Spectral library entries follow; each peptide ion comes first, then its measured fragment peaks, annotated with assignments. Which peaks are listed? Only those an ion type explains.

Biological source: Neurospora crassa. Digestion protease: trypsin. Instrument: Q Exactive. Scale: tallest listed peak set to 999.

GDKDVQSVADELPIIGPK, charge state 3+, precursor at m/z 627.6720
- 101.072 131 = Imm-Q
- 102.056 168 = Imm-E
- 129.103 764 = y1-H2O
- 130.087 127 = y1-NH3
- 147.113 225 = y1
- 244.166 371 = y2
- 301.187 477 = y3
- 414.272 391 = y4
- 416.178 122 = b4
- 515.247 152 = b5
- 624.409 999 = y6
- 712.327 125 = b7-H2O
- 730.336 126 = b7
- 737.493 144 = y7
- 981.561 174 = y9
- 1052.600 193 = y10
Conf.: 99%

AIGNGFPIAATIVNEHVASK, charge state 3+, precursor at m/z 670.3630
- 110.072 157 = Imm-H
- 120.081 315 = Imm-F
- 129.103 153 = y1-H2O
- 130.087 87 = y1-NH3
- 147.113 126 = y1
- 157.134 999 = a2
- 172.072 128 = internal-GN
- 183.150 497 = internal-PI-CO
- 185.129 270 = b2
- 211.144 258 = internal-PI
- 229.094 180 = internal-GNG
- 237.135 69 = internal-HV
- 242.150 77 = b3
- 282.182 195 = internal-PIA
- 305.182 126 = y3
- 353.218 101 = internal-PIAA
- 404.249 61 = y4
- 480.221 100 = internal-VNEH
- 541.316 103 = y5
- 640.307 72 = b7-NH3
- 784.396 166 = y7
- 883.468 213 = y8
- 996.551 108 = y9
- 1097.593 98 = y10
- 1168.629 88 = y11
- 1239.662 138 = y12
Conf.: 99%